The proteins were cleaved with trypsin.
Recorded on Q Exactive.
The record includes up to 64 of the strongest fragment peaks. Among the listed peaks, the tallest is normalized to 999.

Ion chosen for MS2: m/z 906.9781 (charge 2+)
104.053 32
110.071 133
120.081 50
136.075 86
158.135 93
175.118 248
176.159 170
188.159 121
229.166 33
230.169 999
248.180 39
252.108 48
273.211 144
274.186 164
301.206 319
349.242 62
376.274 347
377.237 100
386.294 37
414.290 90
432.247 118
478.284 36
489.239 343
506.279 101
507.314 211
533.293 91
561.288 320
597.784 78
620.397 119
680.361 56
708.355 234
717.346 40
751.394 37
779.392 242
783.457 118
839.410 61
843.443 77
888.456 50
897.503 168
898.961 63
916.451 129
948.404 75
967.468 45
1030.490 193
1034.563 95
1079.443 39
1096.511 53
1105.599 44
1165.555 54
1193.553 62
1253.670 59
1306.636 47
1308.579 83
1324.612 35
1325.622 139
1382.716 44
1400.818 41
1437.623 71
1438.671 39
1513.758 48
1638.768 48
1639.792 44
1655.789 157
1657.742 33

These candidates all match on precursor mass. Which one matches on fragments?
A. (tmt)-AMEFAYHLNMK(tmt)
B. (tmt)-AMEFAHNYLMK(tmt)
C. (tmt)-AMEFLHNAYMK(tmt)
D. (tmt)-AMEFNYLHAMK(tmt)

Choice B ((tmt)-AMEFAHNYLMK(tmt)). Count the b and y ions that match: 10 for A, 16 for B, 8 for C and 8 for D.

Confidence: secure, 99%
Fragment matches: 376.27 y1 | 507.31 y2 | 620.40 y3 | 783.46 y4 | 897.50 y5 | 1034.56 y6 | 1105.60 y7 | 301.21 b1 | 432.25 b2 | 561.29 b3 | 708.36 b4 | 779.39 b5 | 916.45 b6 | 1030.49 b7 | 1193.55 b8 | 1306.64 b9 | 273.21 a1 | 533.29 a3 | 680.36 a4 | 751.39 a5 | 888.46 a6 | 1165.56 a8 | 252.11 int. HN | 104.05 immonium M | 110.07 immonium H | 120.08 immonium F | 136.08 immonium Y | 230.17 tag ion